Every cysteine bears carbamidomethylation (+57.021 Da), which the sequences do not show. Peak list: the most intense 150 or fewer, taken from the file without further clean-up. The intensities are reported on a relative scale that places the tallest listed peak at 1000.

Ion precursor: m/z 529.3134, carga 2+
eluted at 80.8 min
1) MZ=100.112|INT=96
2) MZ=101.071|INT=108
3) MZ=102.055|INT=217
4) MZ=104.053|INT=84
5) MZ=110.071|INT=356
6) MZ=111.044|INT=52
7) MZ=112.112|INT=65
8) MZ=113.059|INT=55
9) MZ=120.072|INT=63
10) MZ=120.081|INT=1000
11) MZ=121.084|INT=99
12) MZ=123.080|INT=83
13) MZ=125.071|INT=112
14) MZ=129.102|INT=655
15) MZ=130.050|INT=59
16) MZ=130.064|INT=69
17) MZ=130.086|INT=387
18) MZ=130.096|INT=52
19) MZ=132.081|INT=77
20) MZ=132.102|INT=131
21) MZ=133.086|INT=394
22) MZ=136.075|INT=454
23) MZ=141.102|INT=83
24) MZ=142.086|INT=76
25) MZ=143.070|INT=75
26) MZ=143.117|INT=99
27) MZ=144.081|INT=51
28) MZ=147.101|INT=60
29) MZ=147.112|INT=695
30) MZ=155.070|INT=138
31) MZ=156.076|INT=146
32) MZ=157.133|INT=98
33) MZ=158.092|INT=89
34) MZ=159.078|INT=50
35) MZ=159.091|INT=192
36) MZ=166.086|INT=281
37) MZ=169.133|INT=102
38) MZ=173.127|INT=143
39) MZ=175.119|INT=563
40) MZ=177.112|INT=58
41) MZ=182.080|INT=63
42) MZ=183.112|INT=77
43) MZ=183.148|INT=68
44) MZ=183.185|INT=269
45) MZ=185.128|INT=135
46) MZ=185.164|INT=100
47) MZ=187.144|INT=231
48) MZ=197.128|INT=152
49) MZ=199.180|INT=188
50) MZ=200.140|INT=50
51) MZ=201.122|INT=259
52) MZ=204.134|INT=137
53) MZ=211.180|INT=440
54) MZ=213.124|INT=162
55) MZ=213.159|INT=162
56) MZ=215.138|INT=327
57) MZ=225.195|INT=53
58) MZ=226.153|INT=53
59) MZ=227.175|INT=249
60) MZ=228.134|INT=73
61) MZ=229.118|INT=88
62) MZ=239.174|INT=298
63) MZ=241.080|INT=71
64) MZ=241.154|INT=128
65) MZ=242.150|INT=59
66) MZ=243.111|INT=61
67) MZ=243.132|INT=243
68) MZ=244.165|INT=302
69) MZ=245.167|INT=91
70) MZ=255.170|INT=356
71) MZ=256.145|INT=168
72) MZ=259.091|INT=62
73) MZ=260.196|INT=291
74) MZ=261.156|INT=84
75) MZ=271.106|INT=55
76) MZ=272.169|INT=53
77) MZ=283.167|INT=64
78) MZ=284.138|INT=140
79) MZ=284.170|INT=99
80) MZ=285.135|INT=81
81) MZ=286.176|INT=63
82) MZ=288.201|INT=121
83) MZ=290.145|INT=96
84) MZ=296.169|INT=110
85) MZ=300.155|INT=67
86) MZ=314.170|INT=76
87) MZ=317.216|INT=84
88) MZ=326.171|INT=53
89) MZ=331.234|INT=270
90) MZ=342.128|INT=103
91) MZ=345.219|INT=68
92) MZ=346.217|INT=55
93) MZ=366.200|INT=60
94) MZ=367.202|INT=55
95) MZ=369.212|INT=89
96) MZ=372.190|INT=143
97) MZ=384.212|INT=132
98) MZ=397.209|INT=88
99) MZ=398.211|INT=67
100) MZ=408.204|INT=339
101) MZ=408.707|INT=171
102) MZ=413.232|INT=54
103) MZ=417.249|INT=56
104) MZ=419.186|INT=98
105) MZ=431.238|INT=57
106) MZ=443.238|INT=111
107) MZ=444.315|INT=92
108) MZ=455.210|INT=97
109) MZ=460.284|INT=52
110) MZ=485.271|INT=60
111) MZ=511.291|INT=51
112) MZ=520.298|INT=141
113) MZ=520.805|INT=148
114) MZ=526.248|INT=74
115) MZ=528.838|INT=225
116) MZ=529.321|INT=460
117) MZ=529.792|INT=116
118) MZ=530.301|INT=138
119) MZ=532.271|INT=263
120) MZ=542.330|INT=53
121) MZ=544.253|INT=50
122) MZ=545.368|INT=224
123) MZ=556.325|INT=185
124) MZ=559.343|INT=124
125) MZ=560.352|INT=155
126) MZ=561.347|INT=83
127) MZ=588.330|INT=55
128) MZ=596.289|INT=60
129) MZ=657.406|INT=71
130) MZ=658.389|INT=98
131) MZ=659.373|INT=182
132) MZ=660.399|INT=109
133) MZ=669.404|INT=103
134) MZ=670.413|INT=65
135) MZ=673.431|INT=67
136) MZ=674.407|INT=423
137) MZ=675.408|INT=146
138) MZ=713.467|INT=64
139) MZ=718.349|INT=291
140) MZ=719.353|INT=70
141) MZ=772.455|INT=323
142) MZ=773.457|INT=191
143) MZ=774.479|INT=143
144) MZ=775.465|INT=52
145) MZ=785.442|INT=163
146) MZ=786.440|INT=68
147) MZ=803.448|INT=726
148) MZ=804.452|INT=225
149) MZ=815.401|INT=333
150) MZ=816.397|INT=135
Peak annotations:
147.112 → y1
260.196 → y2
331.234 → y3
444.315 → y4
545.368 → y5
674.407 → y6
803.448 → y7
142.086 → b1
255.170 → b2
384.212 → b3
129.102 → y1-18
130.086 → y1-17
785.442 → y7-18
366.200 → b3-18
596.289 → b5-18
227.175 → a2
286.176 → TLA internal
102.055 → E immonium
675.408 → y6 M+1
786.440 → y7-18 M+1
804.452 → y7 M+1
Likeliest peptide: (fo)-IIEETLALK
Confidence in the match: 85%
Other possibilities: none found
PTMs: formylation on the N-terminus; Matched intensity: 24%; Protein: Actin-related protein 2/3 complex subunit 2 (ARPC2, O15144); Protein positions: 10-18; Protein's organism: Homo sapiens; Measured neutral mass: 1056.612 Da

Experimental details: Species sampled: Homo sapiens. Conditions of this sample: material: cells; treatment: bait: FLAG-S-USP46; extract: tandem affinity purification (anti-FLAG then S-protein). Digestion protease: trypsin. The peptide ions were fragmented by HCD; the mass spectrometer was Q Exactive.